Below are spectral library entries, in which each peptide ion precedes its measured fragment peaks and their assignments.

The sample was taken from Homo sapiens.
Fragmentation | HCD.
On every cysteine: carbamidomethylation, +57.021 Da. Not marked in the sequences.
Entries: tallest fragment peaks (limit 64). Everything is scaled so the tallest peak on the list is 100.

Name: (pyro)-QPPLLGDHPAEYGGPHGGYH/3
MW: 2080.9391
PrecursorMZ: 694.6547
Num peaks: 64
110.072 75 H immonium
120.081 48
129.103 23
136.076 66 Y immonium
137.104 32
137.117 52
141.103 12
147.113 16
155.127 64
156.077 66 y1
157.134 21
171.077 11
173.129 21
181.097 62 a2
182.045 21
183.149 100
185.128 23
199.072 13
199.181 21
201.124 19
209.092 90 b2
211.144 28
215.139 12
235.121 17
237.123 33
265.118 13
270.154 54
292.104 13
306.145 45 b3
310.115 27 internal GDH
383.238 18
391.236 35 a4
419.230 30 b4
433.182 21 y4
456.272 22
472.704 15 y9++
621.273 19 y12++
621.769 23 y12++ M+1
625.295 19 y18+++
633.335 12 internal PLLGDH
663.333 14
667.300 11 y6
680.790 14 y13-H2O++
686.371 21
689.796 13 y13++
707.402 19
712.362 12
775.825 40 y15++
781.342 22 y8
832.363 23 y16++
832.867 31 y16++ M+1
880.432 12
888.907 11 y17++
908.442 28
937.441 24 y18++
937.938 31 y18++ M+1
944.406 14 y9
1007.506 36
1025.556 12
1120.596 13
1138.572 12 b11
1235.627 23
1236.612 12
1241.536 30 y12
P(correct): 99%

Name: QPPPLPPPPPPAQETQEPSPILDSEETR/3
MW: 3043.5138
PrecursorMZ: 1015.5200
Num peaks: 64
183.150 4
230.115 9 internal TQ
241.083 2
258.109 14 internal QE
276.169 7 y2
280.203 15
308.197 9 internal PPL
341.146 3 internal QET-H2O
348.712 2
359.158 7 internal QET
364.211 11
404.229 3
405.252 2 internal PPPL
412.740 10
461.265 8
488.291 4
515.297 10 b5-H2O
516.286 13 b5-NH3
523.254 3 internal PPAQE
530.270 17 y9++
533.310 11 b5
588.314 2 internal PPPPAQ
591.229 2
613.328 4 b6-NH3
621.288 14 y5
622.312 20 y11++
635.806 2
654.363 4
658.366 8
713.875 2
717.360 2
722.388 10
727.414 3 b7
736.307 15 y6
763.905 4
773.242 2
782.433 4
788.909 3
812.404 12
814.384 2
824.463 7 b8
849.400 17 y7
892.463 3
892.971 6
901.469 3
901.959 4
911.462 4
921.517 8 b9
1012.505 3
1059.543 19 y9
1075.522 4
1130.565 3
1146.576 4 y10
1172.570 4
1186.654 13 b12
1225.641 3
1243.622 100 y11
1269.616 9
1314.731 8 b13
1372.642 13 y12
1483.708 3 y13-NH3
1500.724 3 y13
2347.006 3
2592.025 3
P(correct): 99%

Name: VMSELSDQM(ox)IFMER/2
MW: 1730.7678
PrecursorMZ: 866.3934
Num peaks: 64
102.056 5 E immonium
104.054 13 M immonium
110.072 15
120.081 44 F immonium
129.103 17
136.076 15
143.118 5
147.113 9
155.118 68
173.129 18 internal LS-CO
175.119 43 y1
189.088 14 internal SE-CO
199.072 7 internal SE-H2O
201.124 12 internal LS
203.122 100 a2
215.139 7 internal EL-CO
217.082 41 internal SE
219.080 10 internal MS
231.117 52 b2
243.135 5 internal EL
244.165 9
266.125 5
267.151 13
270.109 6
271.183 5
295.143 5
298.141 5 internal LSD-H2O
299.178 5
300.139 19 b3-H2O
304.162 19 y2
312.156 7 internal SEL-H2O
316.151 5 internal LSD
318.149 17 b3
330.113 17 internal MSE-H2O
330.166 25 internal SEL
348.123 17 internal MSE
401.184 6
419.195 5 a4
429.180 16 b4-H2O
429.237 5
433.213 6
435.204 29 y3
447.190 12 b4
461.205 7 internal MSEL
582.272 49 y4
695.355 21 y5
778.391 13 y6-CH4SO
842.387 14 y6
880.452 5
889.423 6
906.454 25 y7-CH4SO
953.424 6 y7-NH3
970.448 20 y7
1021.476 29 y8-CH4SO
1085.475 22 y8
1090.490 5
1108.511 84 y9-CH4SO
1172.510 62 y9
1221.597 36 y10-CH4SO
1285.590 21 y10
1350.637 10 y11-CH4SO
1414.633 6 y11
1437.673 46 y12-CH4SO
1501.670 22 y12
P(correct): 99%

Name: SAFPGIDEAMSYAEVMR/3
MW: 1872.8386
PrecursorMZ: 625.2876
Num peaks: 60
129.102 6
131.082 13 a2
136.076 100 Y immonium
143.081 6
143.118 6
145.098 7
150.058 10
151.137 7
155.081 32 internal PG
159.076 13 b2
159.092 10
173.092 16 internal EA-CO
175.119 40 y1
179.881 6
183.151 8
185.093 8
185.128 21
197.128 8
197.183 7
199.181 11
200.102 7
201.086 20 internal EA
201.123 19 internal ID-CO
215.138 11
223.108 11
228.136 8
229.117 10 internal ID
235.110 9 internal YA
240.170 9
243.133 9
245.078 11 internal DE
263.141 13
267.117 10
268.165 11 internal PGI
270.145 8
306.148 8 b3
383.190 44 internal PGID
400.590 10
405.227 36 y3
512.244 11
534.271 44 y4
545.262 13
547.856 13
550.319 11
583.281 16
605.308 95 y5
616.308 18
676.398 11
687.343 10
729.396 11
747.447 11
768.371 58 y6
852.639 10
855.404 82 y7
965.481 11
986.441 33 y8
987.459 11
1237.052 12
1674.454 12
1811.815 16
P(correct): 99%